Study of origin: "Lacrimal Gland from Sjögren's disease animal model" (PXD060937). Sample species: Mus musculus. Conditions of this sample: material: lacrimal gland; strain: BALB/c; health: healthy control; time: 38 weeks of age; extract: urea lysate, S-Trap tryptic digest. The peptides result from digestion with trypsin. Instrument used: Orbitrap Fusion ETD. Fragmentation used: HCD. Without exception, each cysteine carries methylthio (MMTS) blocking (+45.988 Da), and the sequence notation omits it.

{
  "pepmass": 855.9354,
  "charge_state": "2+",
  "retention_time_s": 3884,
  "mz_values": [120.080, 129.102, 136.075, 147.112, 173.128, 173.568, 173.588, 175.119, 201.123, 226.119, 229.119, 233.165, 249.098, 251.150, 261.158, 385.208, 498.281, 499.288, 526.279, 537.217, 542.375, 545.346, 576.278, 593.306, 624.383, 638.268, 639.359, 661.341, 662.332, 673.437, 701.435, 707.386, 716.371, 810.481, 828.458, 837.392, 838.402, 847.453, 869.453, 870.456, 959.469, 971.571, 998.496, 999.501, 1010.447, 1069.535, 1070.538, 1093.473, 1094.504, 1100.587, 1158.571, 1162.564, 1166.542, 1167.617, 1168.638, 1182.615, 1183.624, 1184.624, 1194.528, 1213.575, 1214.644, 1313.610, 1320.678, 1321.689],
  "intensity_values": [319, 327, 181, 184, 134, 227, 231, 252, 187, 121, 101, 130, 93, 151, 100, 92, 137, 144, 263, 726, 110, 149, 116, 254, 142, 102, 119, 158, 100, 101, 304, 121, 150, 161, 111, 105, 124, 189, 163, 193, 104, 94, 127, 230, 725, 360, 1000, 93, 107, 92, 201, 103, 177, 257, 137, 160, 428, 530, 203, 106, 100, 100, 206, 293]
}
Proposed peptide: KGVLFGVPGAFTPGCSK
Certainty: good
Modified residues: only the fixed ones; Monoisotopic mass: 1709.8633 Da; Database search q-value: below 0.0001; Taxon: Mus musculus
Peak assignments: 537.217: y5; 1010.447: y10; 129.102: y1-H2O; 120.080: Imm-F; 701.435: b7; 147.112: y1; 1166.542: y12; 545.346: b5; 226.119: PGA internal; 638.268: y6; 673.437: a7; 1313.610: y13